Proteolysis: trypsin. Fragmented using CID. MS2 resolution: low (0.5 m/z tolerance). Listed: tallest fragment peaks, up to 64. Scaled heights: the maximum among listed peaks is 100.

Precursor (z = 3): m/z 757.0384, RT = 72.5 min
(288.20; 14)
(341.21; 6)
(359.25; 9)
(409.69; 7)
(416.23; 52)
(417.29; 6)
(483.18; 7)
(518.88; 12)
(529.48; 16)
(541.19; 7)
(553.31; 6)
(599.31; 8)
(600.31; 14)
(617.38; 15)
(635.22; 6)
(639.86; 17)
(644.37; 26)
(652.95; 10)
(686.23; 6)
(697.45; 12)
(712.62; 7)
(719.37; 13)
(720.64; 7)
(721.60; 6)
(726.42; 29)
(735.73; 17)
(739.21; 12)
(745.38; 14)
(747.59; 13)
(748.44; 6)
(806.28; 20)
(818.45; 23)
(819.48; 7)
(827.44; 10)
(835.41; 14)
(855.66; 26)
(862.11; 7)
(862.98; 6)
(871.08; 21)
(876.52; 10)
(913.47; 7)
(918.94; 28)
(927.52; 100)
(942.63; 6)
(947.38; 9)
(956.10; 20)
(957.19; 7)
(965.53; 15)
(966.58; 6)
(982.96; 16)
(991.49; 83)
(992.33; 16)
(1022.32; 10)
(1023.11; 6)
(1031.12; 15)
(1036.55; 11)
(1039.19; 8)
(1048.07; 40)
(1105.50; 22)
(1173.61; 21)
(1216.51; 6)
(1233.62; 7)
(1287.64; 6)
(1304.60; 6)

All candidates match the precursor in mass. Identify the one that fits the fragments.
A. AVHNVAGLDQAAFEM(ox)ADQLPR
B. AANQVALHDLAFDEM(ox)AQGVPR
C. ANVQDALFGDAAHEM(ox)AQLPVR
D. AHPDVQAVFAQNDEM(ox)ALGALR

D, which is AHPDVQAVFAQNDEM(ox)ALGALR.

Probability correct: 99%
Explained peaks:
m/z 288.20: y2 +LR
m/z 359.25: y3 +A
m/z 416.23: y4 +G
m/z 529.48: y5 +L
m/z 600.31: y6 +A
m/z 876.52: y8 +EM(ox)
m/z 991.49: y9 +D
m/z 1105.50: y10 +N
m/z 553.31: y10++
m/z 1233.62: y11 +Q
m/z 617.38: y11++
m/z 1304.60: y12 +A
m/z 652.95: y12++
m/z 726.42: y13++ +F
m/z 1031.12: y19++
m/z 719.37: b7
m/z 818.45: b8 +V
m/z 409.69: b8++
m/z 965.53: b9 +F
m/z 483.18: b9++
m/z 1036.55: b10 +A
m/z 518.88: b10++
m/z 639.86: b12++ +QN
m/z 697.45: b13++ +D
m/z 835.41: b15++ +EM(ox)
m/z 871.08: b16++ +A
m/z 927.52: b17++ +L
m/z 956.10: b18++ +G
m/z 1048.07: b20++ +AL
m/z 341.21: y3-H2O
m/z 1287.64: y12-NH3
m/z 1039.19: b20-H2O++
m/z 417.29: y4 13C
m/z 819.48: b8 13C
m/z 966.58: b9 13C
m/z 992.33: y9 13C